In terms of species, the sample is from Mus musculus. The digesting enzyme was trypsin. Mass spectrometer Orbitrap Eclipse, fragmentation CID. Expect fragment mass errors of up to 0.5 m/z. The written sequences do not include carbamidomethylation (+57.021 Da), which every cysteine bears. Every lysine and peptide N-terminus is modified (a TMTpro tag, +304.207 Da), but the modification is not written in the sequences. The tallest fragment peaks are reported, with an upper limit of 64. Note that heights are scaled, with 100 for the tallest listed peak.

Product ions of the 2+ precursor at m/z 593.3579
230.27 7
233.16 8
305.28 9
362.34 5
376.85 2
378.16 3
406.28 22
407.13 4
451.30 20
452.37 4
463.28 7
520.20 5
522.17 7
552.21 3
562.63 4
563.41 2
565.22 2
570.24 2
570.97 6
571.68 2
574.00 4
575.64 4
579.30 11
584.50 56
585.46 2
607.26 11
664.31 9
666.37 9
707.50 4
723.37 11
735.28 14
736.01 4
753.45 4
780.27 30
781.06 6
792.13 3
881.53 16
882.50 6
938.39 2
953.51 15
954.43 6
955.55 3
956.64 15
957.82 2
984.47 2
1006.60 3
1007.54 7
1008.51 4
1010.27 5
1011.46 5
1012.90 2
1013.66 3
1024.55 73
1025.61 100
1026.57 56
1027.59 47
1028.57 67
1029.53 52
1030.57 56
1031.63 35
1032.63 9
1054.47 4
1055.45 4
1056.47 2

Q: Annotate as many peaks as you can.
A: [(378.16, "a1"), (406.28, "b1"), (407.13, "b1+i"), (451.30, "y1"), (452.37, "y1+i"), (463.28, "b2"), (520.20, "b3"), (522.17, "y2"), (579.30, "y3"), (584.50, "precursor-H2O²⁺"), (607.26, "b4"), (664.31, "b5"), (666.37, "y4"), (723.37, "y5"), (735.28, "b6"), (780.27, "y6")]

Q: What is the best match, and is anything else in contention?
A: TGGSGAK - very high, 99%

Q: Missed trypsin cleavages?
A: No, none.